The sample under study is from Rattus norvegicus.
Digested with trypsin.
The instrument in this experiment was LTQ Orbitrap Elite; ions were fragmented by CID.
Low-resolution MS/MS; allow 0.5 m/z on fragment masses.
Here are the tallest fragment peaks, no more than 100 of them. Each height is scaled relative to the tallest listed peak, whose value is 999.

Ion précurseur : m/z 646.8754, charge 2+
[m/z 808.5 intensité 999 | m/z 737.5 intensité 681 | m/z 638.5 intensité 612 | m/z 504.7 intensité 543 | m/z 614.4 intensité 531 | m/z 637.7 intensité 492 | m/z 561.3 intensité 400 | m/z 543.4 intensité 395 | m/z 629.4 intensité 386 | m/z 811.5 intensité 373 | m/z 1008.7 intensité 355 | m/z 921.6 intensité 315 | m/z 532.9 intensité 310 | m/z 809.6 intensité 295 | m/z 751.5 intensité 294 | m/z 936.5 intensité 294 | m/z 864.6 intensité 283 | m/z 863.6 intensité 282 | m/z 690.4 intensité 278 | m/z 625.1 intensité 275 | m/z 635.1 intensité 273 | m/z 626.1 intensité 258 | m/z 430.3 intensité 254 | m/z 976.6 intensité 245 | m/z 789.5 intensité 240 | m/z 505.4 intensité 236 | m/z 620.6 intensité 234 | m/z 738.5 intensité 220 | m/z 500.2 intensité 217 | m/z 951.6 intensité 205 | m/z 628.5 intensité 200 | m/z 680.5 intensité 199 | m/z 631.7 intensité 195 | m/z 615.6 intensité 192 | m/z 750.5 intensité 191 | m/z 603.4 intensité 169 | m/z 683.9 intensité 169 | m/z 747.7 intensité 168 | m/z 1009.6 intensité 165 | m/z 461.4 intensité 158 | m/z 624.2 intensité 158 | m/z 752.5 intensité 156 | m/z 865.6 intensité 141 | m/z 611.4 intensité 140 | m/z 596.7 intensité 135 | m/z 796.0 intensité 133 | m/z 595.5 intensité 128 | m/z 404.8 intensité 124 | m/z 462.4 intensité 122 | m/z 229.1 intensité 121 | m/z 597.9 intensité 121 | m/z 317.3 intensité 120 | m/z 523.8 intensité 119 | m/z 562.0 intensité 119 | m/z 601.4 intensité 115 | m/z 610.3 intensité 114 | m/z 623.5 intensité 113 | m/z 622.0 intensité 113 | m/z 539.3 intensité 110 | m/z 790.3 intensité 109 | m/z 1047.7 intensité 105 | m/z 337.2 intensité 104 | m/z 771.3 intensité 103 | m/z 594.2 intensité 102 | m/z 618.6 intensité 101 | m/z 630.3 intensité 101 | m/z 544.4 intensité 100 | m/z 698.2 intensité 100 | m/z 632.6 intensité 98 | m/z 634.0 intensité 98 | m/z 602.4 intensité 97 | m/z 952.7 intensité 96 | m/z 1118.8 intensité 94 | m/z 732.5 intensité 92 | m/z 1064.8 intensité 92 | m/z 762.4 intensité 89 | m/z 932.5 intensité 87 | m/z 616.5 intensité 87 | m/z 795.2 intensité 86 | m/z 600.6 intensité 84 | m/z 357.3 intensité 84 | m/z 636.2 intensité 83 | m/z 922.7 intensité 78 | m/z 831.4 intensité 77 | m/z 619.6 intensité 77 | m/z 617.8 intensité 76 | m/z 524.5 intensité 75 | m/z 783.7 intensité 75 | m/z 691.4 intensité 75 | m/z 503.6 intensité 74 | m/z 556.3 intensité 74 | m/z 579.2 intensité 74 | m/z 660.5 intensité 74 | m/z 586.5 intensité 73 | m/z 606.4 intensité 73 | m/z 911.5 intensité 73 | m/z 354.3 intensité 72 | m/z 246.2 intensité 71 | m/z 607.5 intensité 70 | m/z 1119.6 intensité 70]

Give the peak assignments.
y2 246.2
y3 317.3
y4 430.3
y5 543.4
y6 737.5
y7 808.5
y7++ 404.8
y8 921.6
y8++ 461.4
y9 1008.7
y9++ 504.7
y10++ 561.3
y11++ 618.6
b6 556.3
b7 750.5
b8 863.6
b9 976.6
b10 1047.7
b10++ 524.5
b4-H2O 354.3
b6-NH3 539.3
p-H2O++ 637.7
y5 M+1 544.4
y6 M+1 738.5
y7 M+1 809.6
y8 M+1 922.7
y9 M+1 1009.6

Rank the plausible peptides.
GNISIAH[Carbamidomethyl]LLAAR
How sure: highly likely, 90%

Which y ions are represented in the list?
y2, y3, y4, y5, y6, y7, y8, y9, y10 and y11.